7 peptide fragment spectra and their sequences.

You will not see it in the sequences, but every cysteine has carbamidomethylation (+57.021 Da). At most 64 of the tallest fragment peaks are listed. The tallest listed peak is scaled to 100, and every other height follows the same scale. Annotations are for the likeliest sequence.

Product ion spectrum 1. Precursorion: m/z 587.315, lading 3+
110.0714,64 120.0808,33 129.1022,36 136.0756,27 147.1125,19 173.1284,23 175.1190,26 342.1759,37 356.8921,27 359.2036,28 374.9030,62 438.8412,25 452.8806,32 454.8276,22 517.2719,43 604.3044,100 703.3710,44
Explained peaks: 110.0714 = imm(H), 136.0756 = imm(Y), 175.1190 = y1, 342.1759 = y3-NH3, 359.2036 = y3, 517.2719 = y5, 604.3044 = y6, 703.3710 = y7
Possible sequences: {"QLIHYTSTLVSGTPSR": "high"}
Calculated monoisotopic mass: 1758.9264 Da
Cleavages seen: 5 of 15
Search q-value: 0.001
Precursor neutral mass: 1758.923 Da

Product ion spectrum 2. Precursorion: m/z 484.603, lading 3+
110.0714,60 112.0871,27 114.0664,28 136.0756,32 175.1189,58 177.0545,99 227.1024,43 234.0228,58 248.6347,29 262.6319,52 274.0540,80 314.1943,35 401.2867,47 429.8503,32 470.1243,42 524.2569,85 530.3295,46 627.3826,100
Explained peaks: 110.0714 = imm(H), 112.0871 = imm(R-NH3), 175.1189 = y1, 227.1024 = internal-PE, 262.6319 = b4++, 314.1943 = y5++, 401.2867 = y3, 524.2569 = b4, 530.3295 = y4, 627.3826 = y5
Possible sequences: {"RHTELSTPELLR": "high"}
Calculated monoisotopic mass: 1450.7892 Da
Cleavages seen: 5 of 11
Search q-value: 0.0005
Precursor neutral mass: 1450.787 Da

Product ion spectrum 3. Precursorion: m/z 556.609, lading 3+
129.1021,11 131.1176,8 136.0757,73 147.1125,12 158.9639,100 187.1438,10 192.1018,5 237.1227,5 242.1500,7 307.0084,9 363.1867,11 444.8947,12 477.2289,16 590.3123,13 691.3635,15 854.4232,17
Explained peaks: 129.1021 = y1-H2O, 136.0757 = imm(Y), 147.1125 = y1, 242.1500 = b2, 363.1867 = y3, 477.2289 = y4, 590.3123 = y5, 691.3635 = y6, 854.4232 = y7
Possible sequences: {"LQTEGDGIYTLNSEK": "very high"}
Calculated monoisotopic mass: 1666.8050 Da
Cleavages seen: 7 of 14
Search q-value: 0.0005
Precursor neutral mass: 1666.805 Da

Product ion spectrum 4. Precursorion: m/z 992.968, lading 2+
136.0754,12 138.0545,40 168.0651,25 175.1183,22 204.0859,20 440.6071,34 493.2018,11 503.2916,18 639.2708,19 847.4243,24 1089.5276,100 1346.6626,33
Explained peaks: 175.1183 = y1, 493.2018 = b5-H2O, 503.2916 = y4, 639.2708 = b6, 847.4243 = y7, 1089.5276 = y10, 1346.6626 = y13
Possible sequences: {"[Gln->pyro-Glu]-QPSSQQGTVGGQSQESQLR": "high"}
Calculated monoisotopic mass: 1983.9246 Da
Cleavages seen: 5 of 18
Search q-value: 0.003
Precursor neutral mass: 1983.921 Da

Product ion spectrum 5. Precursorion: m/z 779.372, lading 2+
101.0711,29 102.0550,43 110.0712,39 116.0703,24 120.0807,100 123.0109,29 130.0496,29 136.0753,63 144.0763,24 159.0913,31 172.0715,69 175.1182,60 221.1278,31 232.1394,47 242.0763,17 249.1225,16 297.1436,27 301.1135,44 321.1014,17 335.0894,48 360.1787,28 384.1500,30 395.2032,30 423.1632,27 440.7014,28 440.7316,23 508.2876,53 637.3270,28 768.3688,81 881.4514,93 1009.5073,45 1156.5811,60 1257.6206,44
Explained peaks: 101.0711 = imm(Q), 102.0550 = imm(E), 120.0807 = imm(F), 136.0753 = imm(Y), 144.0763 = a2, 172.0715 = b2, 175.1182 = y1, 221.1278 = internal-TF-CO, 232.1394 = y2, 249.1225 = internal-TF, 301.1135 = b3, 384.1500 = b4-H2O, 395.2032 = y3, 508.2876 = y4, 637.3270 = y5, 768.3688 = y6, 881.4514 = y7, 1009.5073 = y8, 1156.5811 = y9, 1257.6206 = y10
Possible sequences: {"NGETFQLMELYGR": "very high"}
Calculated monoisotopic mass: 1556.7293 Da
Cleavages seen: 11 of 12
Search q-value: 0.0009
Precursor neutral mass: 1556.729 Da

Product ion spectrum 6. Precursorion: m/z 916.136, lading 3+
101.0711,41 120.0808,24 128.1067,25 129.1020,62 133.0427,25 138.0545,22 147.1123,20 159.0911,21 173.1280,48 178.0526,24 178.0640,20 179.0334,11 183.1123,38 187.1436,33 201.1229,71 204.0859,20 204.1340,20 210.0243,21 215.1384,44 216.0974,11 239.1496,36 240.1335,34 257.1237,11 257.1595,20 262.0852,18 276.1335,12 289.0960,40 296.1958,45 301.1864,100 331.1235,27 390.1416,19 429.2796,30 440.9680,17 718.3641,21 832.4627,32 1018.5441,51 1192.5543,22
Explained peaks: 101.0711 = imm(Q), 120.0808 = imm(F), 129.1020 = y1-H2O, 133.0427 = imm(C(cam)), 147.1123 = y1, 159.0911 = imm(W), 173.1280 = a2, 183.1123 = b2-H2O, 187.1436 = internal-TI-CO, 201.1229 = b2, 204.1340 = y2, 215.1384 = internal-TI, 216.0974 = internal-SQ, 257.1237 = internal-QQ, 257.1595 = internal-QK, 262.0852 = internal-TC, 276.1335 = internal-FQ, 289.0960 = internal-CQ, 296.1958 = b3-H2O, 301.1864 = y3, 331.1235 = internal-SQD, 390.1416 = internal-TCQ, 429.2796 = y4, 832.4627 = y7, 1018.5441 = y8
Possible sequences: {"VTITCQASQDIGNNLIWFQQKPGK": "high"}
Calculated monoisotopic mass: 2745.3908 Da
Cleavages seen: 7 of 23
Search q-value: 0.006
Precursor neutral mass: 2745.386 Da

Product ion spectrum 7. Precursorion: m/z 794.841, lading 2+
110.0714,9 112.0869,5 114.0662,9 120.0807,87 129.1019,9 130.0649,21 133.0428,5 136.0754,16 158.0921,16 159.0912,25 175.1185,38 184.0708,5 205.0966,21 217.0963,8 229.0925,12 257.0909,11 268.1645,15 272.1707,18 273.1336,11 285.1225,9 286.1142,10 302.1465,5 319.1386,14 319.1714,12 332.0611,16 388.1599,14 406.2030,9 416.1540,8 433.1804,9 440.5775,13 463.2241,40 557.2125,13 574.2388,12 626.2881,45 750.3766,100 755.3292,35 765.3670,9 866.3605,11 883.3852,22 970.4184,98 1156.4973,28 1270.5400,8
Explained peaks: 112.0869 = imm(R-NH3), 120.0807 = imm(F), 136.0754 = imm(Y), 158.0921 = y1-NH3, 159.0912 = imm(W), 175.1185 = y1, 205.0966 = b2, 229.0925 = internal-NN, 286.1142 = internal-GNN, 302.1465 = y3-NH3, 319.1386 = b3, 319.1714 = y3, 388.1599 = internal-NWS, 406.2030 = y4, 416.1540 = b4-NH3, 433.1804 = b4, 463.2241 = y5, 626.2881 = y6, 755.3292 = y7, 866.3605 = y8-NH3, 883.3852 = y8, 970.4184 = y9, 1156.4973 = y10, 1270.5400 = y11
Possible sequences: {"FGNNWSQEYGSSGR": "very high"}
Calculated monoisotopic mass: 1587.6702 Da
Cleavages seen: 11 of 13
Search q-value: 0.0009
Precursor neutral mass: 1587.667 Da

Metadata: Sample origin: Rattus norvegicus. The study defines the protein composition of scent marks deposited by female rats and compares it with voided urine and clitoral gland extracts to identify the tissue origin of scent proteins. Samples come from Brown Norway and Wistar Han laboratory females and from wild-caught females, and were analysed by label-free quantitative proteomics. Proteins were digested with trypsin.